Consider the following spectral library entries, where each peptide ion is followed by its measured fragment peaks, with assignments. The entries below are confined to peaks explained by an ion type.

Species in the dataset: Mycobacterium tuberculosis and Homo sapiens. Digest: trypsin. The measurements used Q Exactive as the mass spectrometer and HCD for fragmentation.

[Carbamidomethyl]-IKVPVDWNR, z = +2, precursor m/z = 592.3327
112.087 5 imm R-NH3
143.118 100 a1
158.092 8 y1-NH3
159.091 8 imm W
169.133 6 VP-CO internal
171.112 5 b1
175.118 39 y1
197.128 5 VP internal
272.135 6 y2-NH3
299.207 27 b2
312.155 7 PVD internal
398.275 15 b3
458.211 5 y3-NH3
475.241 38 y3
590.262 5 y4
769.366 6 y6-NH3
786.386 99 y6
885.455 46 y7
1013.550 13 y8
Match probability: 90%

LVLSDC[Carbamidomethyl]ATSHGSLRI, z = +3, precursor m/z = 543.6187
110.071 22 imm H
133.043 14 imm C(cam)
185.165 100 a2
213.159 35 b2
288.204 7 y2
341.703 6 y6++
363.096 9 SDC[Carbamidomethyl] internal
545.340 28 y5
551.275 13 y10++
608.785 7 y11++
609.287 10 y11++ 13C
643.296 5 y12-H2O++
643.800 6 y12-NH3++
652.306 19 y12++
652.807 29 y12++ 13C
682.400 19 y6
708.846 11 y13++
709.349 13 y13++ 13C
769.430 25 y7
870.478 25 y8
941.518 21 y9
1101.533 7 y10
1102.540 7 y10 13C
Match probability: 99%